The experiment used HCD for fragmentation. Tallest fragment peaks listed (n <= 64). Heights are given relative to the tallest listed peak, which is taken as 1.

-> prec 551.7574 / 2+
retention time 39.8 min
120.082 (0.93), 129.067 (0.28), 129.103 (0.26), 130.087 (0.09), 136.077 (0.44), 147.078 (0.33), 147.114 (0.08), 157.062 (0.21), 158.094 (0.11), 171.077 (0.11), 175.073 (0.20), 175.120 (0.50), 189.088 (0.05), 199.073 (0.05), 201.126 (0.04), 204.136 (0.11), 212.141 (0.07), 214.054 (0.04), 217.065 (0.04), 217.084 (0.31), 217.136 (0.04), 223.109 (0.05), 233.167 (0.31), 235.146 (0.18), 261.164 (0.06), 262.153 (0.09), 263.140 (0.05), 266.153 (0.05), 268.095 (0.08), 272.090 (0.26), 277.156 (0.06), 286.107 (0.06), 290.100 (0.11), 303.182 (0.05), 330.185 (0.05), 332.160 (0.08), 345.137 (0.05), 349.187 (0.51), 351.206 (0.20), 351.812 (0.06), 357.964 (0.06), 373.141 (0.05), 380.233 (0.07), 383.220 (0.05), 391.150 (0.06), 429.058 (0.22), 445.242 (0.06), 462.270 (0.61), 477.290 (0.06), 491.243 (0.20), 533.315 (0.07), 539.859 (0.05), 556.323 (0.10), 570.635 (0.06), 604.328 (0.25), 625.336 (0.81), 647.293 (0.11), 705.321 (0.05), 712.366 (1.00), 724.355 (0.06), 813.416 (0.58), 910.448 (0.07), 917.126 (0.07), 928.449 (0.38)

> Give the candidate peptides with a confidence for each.
- SSDTSYLSSR (prob. 0.99)

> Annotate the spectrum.
136.077 imm Y, 147.078 a2, 157.062 b2-H2O, 158.094 y1-NH3, 171.077 TS-H2O internal, 175.073 b2, 175.120 y1, 189.088 TS internal, 199.073 DT-H2O internal, 201.126 LS internal, 217.084 DT internal, 262.153 y2, 272.090 b3-H2O, 277.156 YL internal, 290.100 b3, 332.160 y3-NH3, 349.187 y3, 373.141 b4-H2O, 391.150 b4, 445.242 y4-NH3, 462.270 y4, 625.336 y5, 712.366 y6, 813.416 y7, 928.449 y8

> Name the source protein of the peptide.
1-aminocyclopropane-1-carboxylate synthase-like protein 1 (ACCS, Q96QU6), residues 57 to 66.

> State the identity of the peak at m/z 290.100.
It is b3 at m/z 290.100: the first 3 residues (SSD), charge 1+.